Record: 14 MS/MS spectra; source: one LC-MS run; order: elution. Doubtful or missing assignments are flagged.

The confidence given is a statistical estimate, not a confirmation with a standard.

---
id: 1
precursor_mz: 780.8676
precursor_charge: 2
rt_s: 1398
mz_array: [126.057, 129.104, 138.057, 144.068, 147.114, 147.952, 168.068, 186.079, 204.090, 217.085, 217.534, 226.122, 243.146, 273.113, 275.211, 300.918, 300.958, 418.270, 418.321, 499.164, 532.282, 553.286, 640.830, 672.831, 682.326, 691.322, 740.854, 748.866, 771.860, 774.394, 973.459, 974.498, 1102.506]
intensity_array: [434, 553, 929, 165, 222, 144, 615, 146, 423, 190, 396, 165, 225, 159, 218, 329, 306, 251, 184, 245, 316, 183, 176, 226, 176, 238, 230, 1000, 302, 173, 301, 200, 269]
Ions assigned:
| m/z | ion |
|---|---|
| 129.104 | y1-H2O |
| 147.114 | y1 |
| 217.085 | b2 |
| 275.211 | y2 |
| 553.286 | y4 |
| 640.830 | y10-CH4SO++ |
| 672.831 | y10++ |
| 682.326 | y5 |
| 748.866 | parent-CH4SO++ |
| 771.860 | parent-H2O++ |
| 973.459 | y7 |
| 1102.506 | y8 |
Likeliest peptide: SENKEYQEMM[Oxidation]KK 0.60 / SENKEYQEM[Oxidation]MKK 0.40
Too few site-determining ions to place the modification firmly.
Source protein: Extracellular electron transfer flavoprotein PplA (pplA, A0AAW9K6Z1)
Protein positions: 232-243

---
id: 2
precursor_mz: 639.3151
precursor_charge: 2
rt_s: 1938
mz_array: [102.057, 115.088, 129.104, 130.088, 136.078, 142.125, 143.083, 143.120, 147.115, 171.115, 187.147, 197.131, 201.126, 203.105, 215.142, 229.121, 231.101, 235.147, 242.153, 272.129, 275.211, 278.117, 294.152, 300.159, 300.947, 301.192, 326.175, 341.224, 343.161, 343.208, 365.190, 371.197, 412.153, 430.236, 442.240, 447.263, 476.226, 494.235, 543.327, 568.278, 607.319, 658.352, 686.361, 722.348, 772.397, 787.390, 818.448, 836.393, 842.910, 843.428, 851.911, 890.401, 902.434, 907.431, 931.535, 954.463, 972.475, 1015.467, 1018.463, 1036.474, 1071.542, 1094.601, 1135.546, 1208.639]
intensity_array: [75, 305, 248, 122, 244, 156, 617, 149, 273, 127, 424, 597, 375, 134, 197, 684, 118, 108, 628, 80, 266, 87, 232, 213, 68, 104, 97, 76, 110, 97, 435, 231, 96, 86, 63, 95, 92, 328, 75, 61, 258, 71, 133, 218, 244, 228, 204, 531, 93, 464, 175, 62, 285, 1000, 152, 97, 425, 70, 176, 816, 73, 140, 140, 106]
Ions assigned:
| m/z | ion |
|---|---|
| 102.057 | imm(E) |
| 115.088 | a2 |
| 129.104 | y1-H2O |
| 130.088 | y1-NH3 |
| 143.083 | b2 |
| 143.120 | internal AV-CO |
| 147.115 | y1 |
| 171.115 | internal AV |
| 201.126 | internal VE-CO |
| 229.121 | internal VE |
| 242.153 | b3 |
| 294.152 | y2 |
| 300.159 | internal AVE |
| 301.192 | y3-CH4SO |
| 365.190 | y3 |
| 371.197 | b4 |
| 430.236 | y4-CH4SO |
| 442.240 | b5 |
| 476.226 | y4-H2O |
| 494.235 | y4 |
| 568.278 | y10++ |
| 607.319 | y5 |
| 658.352 | y6-CH4SO |
| 722.348 | y6 |
| 772.397 | y7-CH4SO |
| 836.393 | y7 |
| 843.428 | y8-CH4SO |
| 890.401 | y8-NH3 |
| 907.431 | y8 |
| 972.475 | y9-CH4SO |
| 1018.463 | y9-H2O |
| 1036.474 | y9 |
| 1071.542 | y10-CH4SO |
| 1135.546 | y10 |
Likeliest peptide: AAVEANDIEAM[Oxidation]K 0.50 / AAVEANDLEAM[Oxidation]K 0.50
Mass alone cannot separate the I and L versions.
Probably mixed in: ITESDYNYINEKGDKK [z=3] - b2 215.142, y2 275.211, y4 447.263, y7 818.448, y8 931.535, y9 1094.601, y10 1208.639

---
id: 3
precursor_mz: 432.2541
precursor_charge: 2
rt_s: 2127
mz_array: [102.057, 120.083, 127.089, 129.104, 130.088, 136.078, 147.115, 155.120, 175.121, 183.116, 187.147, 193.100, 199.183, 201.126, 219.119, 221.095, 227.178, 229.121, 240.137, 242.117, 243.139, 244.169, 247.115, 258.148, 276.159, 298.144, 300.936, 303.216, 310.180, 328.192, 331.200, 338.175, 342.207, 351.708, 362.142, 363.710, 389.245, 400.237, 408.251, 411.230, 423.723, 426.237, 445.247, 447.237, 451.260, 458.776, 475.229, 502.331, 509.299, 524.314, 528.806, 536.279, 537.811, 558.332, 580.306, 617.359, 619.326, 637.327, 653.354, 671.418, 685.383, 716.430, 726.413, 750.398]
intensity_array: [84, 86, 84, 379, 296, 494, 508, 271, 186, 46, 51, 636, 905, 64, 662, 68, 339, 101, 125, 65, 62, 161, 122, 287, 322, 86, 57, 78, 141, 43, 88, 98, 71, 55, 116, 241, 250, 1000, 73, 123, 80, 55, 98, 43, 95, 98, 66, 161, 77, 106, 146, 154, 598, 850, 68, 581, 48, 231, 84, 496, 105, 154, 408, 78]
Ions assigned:
| m/z | ion |
|---|---|
| 102.057 | imm(E) |
| 129.104 | y1-H2O |
| 130.088 | y1-NH3 |
| 136.078 | imm(Y) |
| 147.115 | y1 |
| 199.183 | a2 |
| 227.178 | b2 |
| 310.180 | y2 |
| 536.279 | y4 |
| 637.327 | y5 |
Likeliest peptide: IITPEYK 0.98
Mods: none
Chemical formula: C41H66N8O12
Precursor mass error: +15.8 ppm
Stretches of unproven order: P4-E5
Probably mixed in: M[Oxidation]VDIIEK [z=2] - b2 247.115, y2 276.159, b3 362.142, y3 389.245, b4 475.229, y4 502.331, y5 617.359, y6 716.430

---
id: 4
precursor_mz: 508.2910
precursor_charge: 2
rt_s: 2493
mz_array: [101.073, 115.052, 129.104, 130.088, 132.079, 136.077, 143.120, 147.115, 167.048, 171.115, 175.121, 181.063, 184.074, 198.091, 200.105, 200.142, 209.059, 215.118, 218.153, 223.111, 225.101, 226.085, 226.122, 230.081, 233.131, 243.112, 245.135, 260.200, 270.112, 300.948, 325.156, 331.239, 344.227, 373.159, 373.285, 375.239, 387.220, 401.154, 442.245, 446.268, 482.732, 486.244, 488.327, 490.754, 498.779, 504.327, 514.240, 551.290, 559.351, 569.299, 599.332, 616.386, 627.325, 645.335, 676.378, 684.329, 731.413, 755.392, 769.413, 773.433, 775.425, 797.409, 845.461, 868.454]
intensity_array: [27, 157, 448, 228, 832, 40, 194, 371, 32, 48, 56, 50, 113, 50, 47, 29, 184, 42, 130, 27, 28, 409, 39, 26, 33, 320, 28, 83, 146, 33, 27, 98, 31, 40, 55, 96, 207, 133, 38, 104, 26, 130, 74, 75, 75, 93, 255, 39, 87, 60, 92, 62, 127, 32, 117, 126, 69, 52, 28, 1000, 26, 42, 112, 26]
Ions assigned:
| m/z | ion |
|---|---|
| 101.073 | imm(Q) |
| 143.120 | a2 |
| 171.115 | b2 |
| 175.121 | y1 |
| 375.239 | y3 |
| 488.327 | y4 |
| 616.386 | y5 |
| 731.413 | y6 |
| 845.461 | y7 |
Likeliest peptide: GLNDQISLR 0.90
Mods: none
Chemical formula: C42H74N14O15
Precursor mass error: +21.3 ppm
Source protein: Pantothenate kinase (coaA, A0AAW9JZQ3)
Protein positions: 36-44
Stretches of unproven order: G1-L2, S7-L8
Probably mixed in: NQPGDMLLK [z=2] - y1 147.115, b2 243.112, y2 260.200, y3 373.285, y4 504.327, y6 676.378, y7 773.433

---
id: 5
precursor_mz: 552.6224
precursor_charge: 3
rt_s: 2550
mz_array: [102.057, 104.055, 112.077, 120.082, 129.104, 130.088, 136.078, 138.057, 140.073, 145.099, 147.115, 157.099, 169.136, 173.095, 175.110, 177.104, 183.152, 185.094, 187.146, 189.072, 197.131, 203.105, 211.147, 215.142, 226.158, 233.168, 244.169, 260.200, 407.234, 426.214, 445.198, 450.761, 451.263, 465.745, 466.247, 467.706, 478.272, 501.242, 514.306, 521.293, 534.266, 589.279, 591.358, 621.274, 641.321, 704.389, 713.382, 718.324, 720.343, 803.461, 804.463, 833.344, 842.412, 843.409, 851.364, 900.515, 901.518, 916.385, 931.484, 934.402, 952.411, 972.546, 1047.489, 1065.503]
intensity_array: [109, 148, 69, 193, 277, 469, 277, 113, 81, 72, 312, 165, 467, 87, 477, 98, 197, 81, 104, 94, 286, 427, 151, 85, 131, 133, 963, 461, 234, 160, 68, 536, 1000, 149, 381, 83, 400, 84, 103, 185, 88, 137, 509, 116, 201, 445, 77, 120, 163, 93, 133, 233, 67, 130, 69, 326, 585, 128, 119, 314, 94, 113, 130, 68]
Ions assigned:
| m/z | ion |
|---|---|
| 102.057 | a1 |
| 129.104 | y1-H2O |
| 130.088 | y1-NH3 |
| 136.078 | imm(Y) |
| 147.115 | y1 |
| 203.105 | a2 |
| 226.158 | y2-H2O |
| 244.169 | y2 |
| 407.234 | y3 |
| 426.214 | b4-H2O |
| 467.706 | b8-H2O++ |
| 478.272 | y4 |
| 589.279 | b5-H2O |
| 591.358 | y5 |
| 713.382 | y12++ |
| 718.324 | b6-H2O |
| 851.364 | b7 |
| 934.402 | b8-H2O |
| 952.411 | b8 |
| 1047.489 | b9-H2O |
| 1065.503 | b9 |
Likeliest peptide: ETGRYEDTLIAYPK 0.99
Mods: none
Chemical formula: C74H114N18O25
Precursor mass error: +15.2 ppm
Source protein: DUF3013 family protein (RAK27_05055, A0AAW9K0F6)
Protein positions: 149-162
Stretches of unproven order: E1-T2, G3-D7

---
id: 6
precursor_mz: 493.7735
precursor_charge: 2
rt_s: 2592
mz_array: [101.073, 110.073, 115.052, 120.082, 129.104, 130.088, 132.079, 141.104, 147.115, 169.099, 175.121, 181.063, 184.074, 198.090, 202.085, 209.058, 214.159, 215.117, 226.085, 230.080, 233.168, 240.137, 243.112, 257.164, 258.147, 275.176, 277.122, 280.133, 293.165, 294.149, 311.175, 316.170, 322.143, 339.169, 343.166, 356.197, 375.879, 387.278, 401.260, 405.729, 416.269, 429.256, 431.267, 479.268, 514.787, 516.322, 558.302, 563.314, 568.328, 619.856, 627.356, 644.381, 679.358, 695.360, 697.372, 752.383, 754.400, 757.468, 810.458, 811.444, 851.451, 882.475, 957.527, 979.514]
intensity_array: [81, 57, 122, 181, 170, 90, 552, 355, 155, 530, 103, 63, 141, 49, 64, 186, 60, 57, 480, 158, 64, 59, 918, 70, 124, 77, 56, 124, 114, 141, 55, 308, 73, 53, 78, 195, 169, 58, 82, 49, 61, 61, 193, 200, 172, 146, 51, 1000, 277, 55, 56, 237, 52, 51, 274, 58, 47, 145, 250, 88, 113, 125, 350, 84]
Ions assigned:
| m/z | ion |
|---|---|
| 101.073 | imm(Q) |
| 175.121 | y1 |
| 202.085 | a2 |
| 230.080 | b2 |
| 343.166 | b3 |
| 387.278 | y3 |
| 516.322 | y4 |
| 627.356 | y5-NH3 |
| 644.381 | y5 |
| 757.468 | y6 |
Likeliest peptide: NDLQEVLR 0.90
Mods: none
Chemical formula: C41H71N13O15
Precursor mass error: +13.4 ppm
Source protein: Arginine deiminase (arcA, A0AAW9JM70)
Protein positions: 316-323
Stretches of unproven order: N1-D2, V6-L7
Probably mixed in: NQIPAFIEHGVQK [z=3] - y1 147.115, b2 243.112, y2 275.176, b3 356.197, y4 431.267, y5 568.328, y6 697.372, y7 810.458, y8 957.527

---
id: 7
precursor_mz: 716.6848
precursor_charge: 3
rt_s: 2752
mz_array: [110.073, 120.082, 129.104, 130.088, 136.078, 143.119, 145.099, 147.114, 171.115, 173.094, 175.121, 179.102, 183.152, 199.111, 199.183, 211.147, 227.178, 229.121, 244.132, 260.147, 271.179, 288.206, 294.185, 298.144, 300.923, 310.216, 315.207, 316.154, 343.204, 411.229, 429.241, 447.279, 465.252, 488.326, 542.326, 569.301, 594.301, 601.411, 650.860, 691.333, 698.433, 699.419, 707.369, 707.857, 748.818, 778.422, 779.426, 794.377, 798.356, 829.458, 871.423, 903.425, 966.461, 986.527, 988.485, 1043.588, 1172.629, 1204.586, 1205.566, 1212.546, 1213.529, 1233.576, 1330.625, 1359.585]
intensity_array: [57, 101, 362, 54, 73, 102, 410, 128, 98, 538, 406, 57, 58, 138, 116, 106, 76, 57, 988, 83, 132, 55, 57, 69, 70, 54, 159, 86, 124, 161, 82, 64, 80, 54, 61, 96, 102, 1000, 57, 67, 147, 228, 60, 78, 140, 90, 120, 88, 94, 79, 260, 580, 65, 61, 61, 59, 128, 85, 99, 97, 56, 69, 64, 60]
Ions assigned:
| m/z | ion |
|---|---|
| 110.073 | imm(H) |
| 120.082 | imm(F) |
| 129.104 | y1-H2O |
| 130.088 | y1-NH3 |
| 145.099 | a2 |
| 147.114 | y1 |
| 173.094 | b2 |
| 244.132 | b3 |
| 294.185 | y2 |
| 310.216 | internal VPI |
| 315.207 | a4 |
| 343.204 | b4 |
| 447.279 | internal PIVH |
| 465.252 | y4 |
| 594.301 | y5 |
| 748.818 | y13++ |
| 794.377 | y7 |
| 798.356 | y14++ |
| 871.423 | y16-CH4SO++ |
| 903.425 | y16++ |
| 966.461 | y9 |
| 988.485 | y18++ |
| 1212.546 | y11 |
| 1359.585 | y12 |
Likeliest peptide: TAAVPIVHM[Oxidation]MDTAAEEGNFK 0.80 / TAAVPIVHMM[Oxidation]DTAAEEGNFK 0.15
Too few site-determining ions to place the modification firmly.
Source protein: PTS mannose/fructose/sorbose transporter subunit IIC (RAK27_14620, A0AAW9JW93)
Protein positions: 116-135
Probably mixed in: MKETLFLGTYTK [z=2] - b2 260.147, y3 411.229, y5 569.301, y7 829.458, y9 1043.588, y10 1172.629

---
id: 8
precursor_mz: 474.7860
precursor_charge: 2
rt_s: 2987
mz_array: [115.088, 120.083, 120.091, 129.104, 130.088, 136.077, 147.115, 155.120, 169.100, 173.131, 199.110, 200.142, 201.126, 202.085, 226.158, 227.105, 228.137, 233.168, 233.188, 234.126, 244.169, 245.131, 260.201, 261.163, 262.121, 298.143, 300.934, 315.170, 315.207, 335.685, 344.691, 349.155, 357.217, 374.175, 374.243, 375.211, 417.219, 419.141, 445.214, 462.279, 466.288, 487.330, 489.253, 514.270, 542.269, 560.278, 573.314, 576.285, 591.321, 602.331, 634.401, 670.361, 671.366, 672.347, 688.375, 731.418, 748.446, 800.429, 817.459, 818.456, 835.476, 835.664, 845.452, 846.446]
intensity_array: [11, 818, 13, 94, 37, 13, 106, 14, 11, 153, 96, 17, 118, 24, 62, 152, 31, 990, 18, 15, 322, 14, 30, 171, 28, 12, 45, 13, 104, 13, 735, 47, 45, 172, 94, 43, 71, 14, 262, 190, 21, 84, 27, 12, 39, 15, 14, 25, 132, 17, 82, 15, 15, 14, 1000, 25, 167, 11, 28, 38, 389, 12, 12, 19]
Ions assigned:
| m/z | ion |
|---|---|
| 120.083 | imm(F) |
| 129.104 | y1-H2O |
| 130.088 | y1-NH3 |
| 147.115 | y1 |
| 173.131 | a2 |
| 201.126 | b2 |
| 244.169 | y4++ |
| 260.201 | y2 |
| 298.143 | b3-NH3 |
| 315.170 | b3 |
| 349.155 | internal SNF |
| 357.217 | y3-NH3 |
| 374.243 | y3 |
| 445.214 | b4-NH3 |
| 487.330 | y4 |
| 489.253 | internal NFLN |
| 634.401 | y5 |
| 671.366 | b6-H2O |
| 672.347 | b6-NH3 |
| 731.418 | y6-NH3 |
| 748.446 | y6 |
| 817.459 | y7-H2O |
| 818.456 | y7-NH3 |
| 835.476 | y7 |
Likeliest peptide: ISNFLNIK 0.99
Mods: none
Chemical formula: C44H73N11O12
Precursor mass error: +14.1 ppm
Source protein: DegV family protein (RAK27_05585, A0AAW9JX98)
Protein positions: 179-186
Stretches of unproven order: none

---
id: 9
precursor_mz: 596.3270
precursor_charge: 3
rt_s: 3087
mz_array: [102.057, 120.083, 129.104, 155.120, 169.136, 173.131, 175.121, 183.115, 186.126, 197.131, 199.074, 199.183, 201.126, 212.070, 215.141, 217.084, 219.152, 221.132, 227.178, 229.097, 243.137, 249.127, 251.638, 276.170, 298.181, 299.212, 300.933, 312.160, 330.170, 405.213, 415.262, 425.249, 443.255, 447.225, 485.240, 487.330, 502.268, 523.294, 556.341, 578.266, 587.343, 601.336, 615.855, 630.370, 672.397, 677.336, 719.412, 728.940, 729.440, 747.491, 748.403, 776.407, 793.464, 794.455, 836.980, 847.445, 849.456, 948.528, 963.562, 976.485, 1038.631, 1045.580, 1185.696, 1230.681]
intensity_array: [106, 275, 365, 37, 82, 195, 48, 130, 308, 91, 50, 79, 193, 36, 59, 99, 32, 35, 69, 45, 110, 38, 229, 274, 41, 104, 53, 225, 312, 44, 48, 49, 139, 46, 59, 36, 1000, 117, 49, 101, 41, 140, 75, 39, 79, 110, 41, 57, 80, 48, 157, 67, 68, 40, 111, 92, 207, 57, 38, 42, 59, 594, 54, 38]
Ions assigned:
| m/z | ion |
|---|---|
| 102.057 | imm(E) |
| 120.083 | b2-H2O++ |
| 129.104 | y1-H2O |
| 186.126 | y2-H2O |
| 330.170 | y6-H2O++ |
| 447.225 | y4 |
| 578.266 | y5 |
| 677.336 | y6 |
| 776.407 | y7 |
| 793.464 | b7-H2O |
| 794.455 | b7-NH3 |
| 847.445 | y8 |
| 976.485 | y9 |
Likeliest peptide: QKEIAQLEAVVMNEGK 0.90
Mods: none
Chemical formula: C76H131N21O26S
Precursor mass error: +16.6 ppm
Source protein: Aldehyde-alcohol dehydrogenase (adhE, A0AAW9JXB7)
Protein positions: 289-304
Stretches of unproven order: Q1-L7, N13-K16

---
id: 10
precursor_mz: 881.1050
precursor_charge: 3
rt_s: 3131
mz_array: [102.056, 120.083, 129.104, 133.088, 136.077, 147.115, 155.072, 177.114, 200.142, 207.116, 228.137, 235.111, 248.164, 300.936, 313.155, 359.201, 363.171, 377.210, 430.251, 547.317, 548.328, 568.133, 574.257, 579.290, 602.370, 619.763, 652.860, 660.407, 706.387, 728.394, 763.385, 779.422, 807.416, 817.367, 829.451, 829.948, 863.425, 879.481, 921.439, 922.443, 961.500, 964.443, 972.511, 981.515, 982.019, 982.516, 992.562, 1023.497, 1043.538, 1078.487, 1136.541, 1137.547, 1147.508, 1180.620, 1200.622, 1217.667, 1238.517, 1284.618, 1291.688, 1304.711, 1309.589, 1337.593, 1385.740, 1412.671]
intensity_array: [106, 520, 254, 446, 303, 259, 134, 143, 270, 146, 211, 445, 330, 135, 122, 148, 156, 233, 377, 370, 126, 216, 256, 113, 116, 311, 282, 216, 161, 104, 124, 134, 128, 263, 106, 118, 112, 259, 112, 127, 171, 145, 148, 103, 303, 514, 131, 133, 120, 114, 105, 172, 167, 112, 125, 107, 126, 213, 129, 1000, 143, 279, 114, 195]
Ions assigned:
| m/z | ion |
|---|---|
| 102.056 | imm(E) |
| 120.083 | imm(F) |
| 136.077 | imm(Y) |
| 313.155 | internal PSQ |
| 602.370 | y5 |
| 619.763 | b10++ |
| 652.860 | y11++ |
| 817.367 | b7 |
| 879.481 | y7 |
| 964.443 | b8 |
| 992.562 | y8 |
| 1078.487 | b9 |
| 1238.517 | b10 |
| 1304.711 | y11 |
| 1309.589 | a11 |
| 1337.593 | b11 |
Likeliest peptide: RSEMANQFNC[Carbamidomethyl]VPSQINYVINTR 0.90
Mods: carbamidomethylation on C10
Chemical formula: C111H177N35O36S2
Precursor mass error: +14.9 ppm
Stretches of unproven order: R1-Q7, P12-Q14, N16-Y17, V18-R22

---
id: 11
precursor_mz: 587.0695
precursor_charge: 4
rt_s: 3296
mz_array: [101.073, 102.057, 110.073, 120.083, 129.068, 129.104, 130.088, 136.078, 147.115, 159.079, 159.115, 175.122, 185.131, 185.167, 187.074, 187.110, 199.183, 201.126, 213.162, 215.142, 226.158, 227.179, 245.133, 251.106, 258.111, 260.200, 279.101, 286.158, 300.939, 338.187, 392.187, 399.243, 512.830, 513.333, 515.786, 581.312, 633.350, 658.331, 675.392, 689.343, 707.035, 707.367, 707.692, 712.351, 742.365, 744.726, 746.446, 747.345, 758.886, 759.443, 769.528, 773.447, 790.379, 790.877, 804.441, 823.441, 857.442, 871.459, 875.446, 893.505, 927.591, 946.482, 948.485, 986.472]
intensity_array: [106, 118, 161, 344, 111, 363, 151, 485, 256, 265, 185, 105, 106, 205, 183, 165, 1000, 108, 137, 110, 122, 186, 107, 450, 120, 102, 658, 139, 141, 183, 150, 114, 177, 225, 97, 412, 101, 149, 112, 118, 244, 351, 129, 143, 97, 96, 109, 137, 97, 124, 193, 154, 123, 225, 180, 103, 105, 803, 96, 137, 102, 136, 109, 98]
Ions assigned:
| m/z | ion |
|---|---|
| 102.057 | imm(E) |
| 110.073 | imm(H) |
| 120.083 | imm(F) |
| 129.104 | y1-H2O |
| 130.088 | y1-NH3 |
| 136.078 | imm(Y) |
| 147.115 | y1 |
| 199.183 | a2 |
| 227.179 | b2 |
| 260.200 | y2 |
| 392.187 | internal IDY |
| 515.786 | y8++ |
| 581.312 | y14+++ |
| 707.035 | y17+++ |
| 707.367 | y17+++ M+1 |
| 744.726 | y18+++ |
| 758.886 | y12++ |
| 871.459 | y14++ |
| 893.505 | y7 |
Likeliest peptide: LIDYVPKEDIEHFC[Carbamidomethyl]LVNLK 0.90
Mods: carbamidomethylation on C14
Chemical formula: C108H169N25O31S
Precursor mass error: +15.0 ppm
Source protein: PucR family transcriptional regulator ligand-binding domain-containing protein (RAK27_04660, A0AAW9JRL6)
Protein positions: 450-468
Stretches of unproven order: D3-V5, P6-K7, E8-E11, F13-N17

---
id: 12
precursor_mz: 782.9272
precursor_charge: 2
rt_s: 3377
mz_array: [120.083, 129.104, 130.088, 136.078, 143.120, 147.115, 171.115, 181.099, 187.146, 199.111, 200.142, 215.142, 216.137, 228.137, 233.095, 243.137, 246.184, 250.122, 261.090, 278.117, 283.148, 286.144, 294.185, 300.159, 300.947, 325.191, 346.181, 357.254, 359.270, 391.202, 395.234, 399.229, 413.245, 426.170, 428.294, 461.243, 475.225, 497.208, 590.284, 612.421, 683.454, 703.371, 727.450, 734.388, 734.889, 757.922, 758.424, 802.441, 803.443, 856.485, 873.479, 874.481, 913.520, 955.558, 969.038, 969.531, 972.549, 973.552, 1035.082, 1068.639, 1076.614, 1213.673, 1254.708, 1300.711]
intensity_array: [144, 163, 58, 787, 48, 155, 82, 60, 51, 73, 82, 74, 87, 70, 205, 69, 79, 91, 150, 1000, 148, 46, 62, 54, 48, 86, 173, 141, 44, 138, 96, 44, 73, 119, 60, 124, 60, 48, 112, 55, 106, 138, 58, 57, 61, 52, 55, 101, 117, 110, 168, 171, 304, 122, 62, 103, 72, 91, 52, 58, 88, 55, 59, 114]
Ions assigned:
| m/z | ion |
|---|---|
| 120.083 | imm(F) |
| 129.104 | y1-H2O |
| 130.088 | y1-NH3 |
| 136.078 | imm(Y) |
| 147.115 | y1 |
| 283.148 | a2 |
| 300.159 | internal DAL |
| 357.254 | y3 |
| 399.229 | internal DALV |
| 413.245 | internal ALVE |
| 426.170 | b3 |
| 428.294 | y4 |
| 497.208 | b4 |
| 727.450 | y7 |
| 856.485 | y8 |
| 955.558 | y9 |
| 1068.639 | y10 |
| 1254.708 | y12 |
Likeliest peptide: FYDALVEAEVAPLK 0.99
Mods: none
Chemical formula: C74H113N15O22
Precursor mass error: +13.7 ppm
Source protein: Methylenetetrahydrofolate--tRNA-(uracil-5-)-methyltransferase TrmFO (trmFO, A0AAW9K9R8)
Protein positions: 203-216
Stretches of unproven order: F1-Y2, A8-V10, P12-L13
Probably mixed in: YNIEPTITISHYETPLNLVK [z=3] - y2 246.184, b2 278.117, y3 359.270, b3 391.202, y6 683.454, y9 1076.614, y10 1213.673, y11 1300.711

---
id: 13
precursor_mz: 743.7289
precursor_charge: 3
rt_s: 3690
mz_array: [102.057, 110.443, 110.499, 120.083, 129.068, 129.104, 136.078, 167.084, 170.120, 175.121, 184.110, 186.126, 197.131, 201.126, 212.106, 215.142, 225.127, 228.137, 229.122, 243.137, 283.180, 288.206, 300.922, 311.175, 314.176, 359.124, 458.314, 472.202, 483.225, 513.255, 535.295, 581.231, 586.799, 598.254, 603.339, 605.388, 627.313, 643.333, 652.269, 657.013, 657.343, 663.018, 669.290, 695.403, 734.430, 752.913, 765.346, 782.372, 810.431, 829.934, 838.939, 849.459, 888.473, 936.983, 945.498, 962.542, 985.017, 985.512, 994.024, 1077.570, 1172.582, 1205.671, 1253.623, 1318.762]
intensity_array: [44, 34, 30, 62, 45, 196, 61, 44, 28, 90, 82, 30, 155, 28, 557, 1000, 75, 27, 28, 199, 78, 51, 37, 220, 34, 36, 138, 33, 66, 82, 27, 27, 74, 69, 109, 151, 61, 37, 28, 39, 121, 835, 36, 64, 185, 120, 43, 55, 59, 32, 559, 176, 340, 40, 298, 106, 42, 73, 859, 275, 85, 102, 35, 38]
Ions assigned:
| m/z | ion |
|---|---|
| 102.057 | a1 |
| 120.083 | imm(F) |
| 175.121 | y1 |
| 184.110 | internal PN-CO |
| 201.126 | internal DL-CO |
| 212.106 | internal PN |
| 215.142 | a2 |
| 225.127 | b2-H2O |
| 229.122 | internal DL |
| 243.137 | b2 |
| 288.206 | y2 |
| 311.175 | internal PNV |
| 359.124 | internal GDDA |
| 458.314 | y4 |
| 483.225 | internal PNVGD |
| 535.295 | b5-H2O |
| 598.254 | internal PNVGDD |
| 603.339 | y10++ |
| 605.388 | y5 |
| 663.018 | y18+++ |
| 695.403 | y12++ |
| 734.430 | y6 |
| 752.913 | y13++ |
| 810.431 | y14++ |
| 829.934 | y15-H2O++ |
| 838.939 | y15++ |
| 849.459 | y7 |
| 888.473 | y16++ |
| 936.983 | y17-NH3++ |
| 945.498 | y17++ |
| 962.542 | y8 |
| 985.017 | y18-H2O++ |
| 985.512 | y18-NH3++ |
| 994.024 | y18++ |
| 1077.570 | y9 |
| 1205.671 | y10 |
| 1318.762 | y11 |
Likeliest peptide: EIPNVGDDALKDLDEFGIIR 0.99
Mods: none
Chemical formula: C98H157N25O34
Precursor mass error: +14.5 ppm
Source protein: DNA-directed RNA polymerase subunit beta (rpoB, A0AAW9JRT0)
Protein positions: 811-830
Stretches of unproven order: E1-I2, G17-I18

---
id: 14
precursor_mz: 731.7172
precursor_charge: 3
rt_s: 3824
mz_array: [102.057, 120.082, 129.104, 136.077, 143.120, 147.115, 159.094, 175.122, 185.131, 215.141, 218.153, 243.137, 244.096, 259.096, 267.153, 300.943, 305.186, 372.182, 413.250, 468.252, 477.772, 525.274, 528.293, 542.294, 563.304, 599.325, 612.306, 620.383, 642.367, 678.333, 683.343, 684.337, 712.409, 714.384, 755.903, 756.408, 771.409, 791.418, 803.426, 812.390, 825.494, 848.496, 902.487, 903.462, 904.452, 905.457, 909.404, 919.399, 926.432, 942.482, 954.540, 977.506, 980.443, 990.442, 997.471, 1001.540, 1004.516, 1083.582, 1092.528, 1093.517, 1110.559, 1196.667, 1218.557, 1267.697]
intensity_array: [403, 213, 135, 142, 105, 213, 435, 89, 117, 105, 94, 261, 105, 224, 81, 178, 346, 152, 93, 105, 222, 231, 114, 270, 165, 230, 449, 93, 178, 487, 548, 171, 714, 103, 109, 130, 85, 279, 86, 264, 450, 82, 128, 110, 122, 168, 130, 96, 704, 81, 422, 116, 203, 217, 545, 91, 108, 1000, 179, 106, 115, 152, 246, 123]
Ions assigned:
| m/z | ion |
|---|---|
| 102.057 | a1 |
| 129.104 | y1-H2O |
| 136.077 | imm(Y) |
| 147.115 | y1 |
| 185.131 | internal AI |
| 215.141 | internal LE-CO |
| 218.153 | y2 |
| 243.137 | internal LE |
| 244.096 | internal NE |
| 259.096 | internal EE |
| 305.186 | y3 |
| 372.182 | internal LEE |
| 413.250 | b7++ |
| 468.252 | y4 |
| 477.772 | b8++ |
| 525.274 | y5 |
| 542.294 | b9++ |
| 599.325 | b5 |
| 612.306 | y6 |
| 683.343 | y7 |
| 712.409 | b6 |
| 755.903 | b13++ |
| 756.408 | b13++ M+1 |
| 791.418 | b14++ |
| 812.390 | y8 |
| 825.494 | b7 |
| 909.404 | y9-NH3 |
| 926.432 | y9 |
| 954.540 | b8 |
| 980.443 | y10-NH3 |
| 997.471 | y10 |
| 1083.582 | b9 |
| 1110.559 | y11 |
| 1196.667 | b10 |
| 1267.697 | b11 |
Likeliest peptide: ERLEAILEELANEASGYSAK 0.98
Mods: none
Chemical formula: C94H153N25O35
Precursor mass error: +15.3 ppm
Source protein: Daptomycin-sensing surface protein LiaX (liaX, A0AAW9JQL8)
Protein positions: 93-112
Stretches of unproven order: E1-A5

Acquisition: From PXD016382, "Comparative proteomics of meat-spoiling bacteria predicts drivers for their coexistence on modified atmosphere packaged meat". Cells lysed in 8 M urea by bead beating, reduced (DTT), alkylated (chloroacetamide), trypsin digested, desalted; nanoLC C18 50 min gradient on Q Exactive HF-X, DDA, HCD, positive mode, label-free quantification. Sample conditions: material: bacterial cells; medium: meat simulation medium; time: exponential growth phase. The enzyme used for digestion was trypsin. Fragmentation by HCD; spectra measured on Q Exactive HF-X.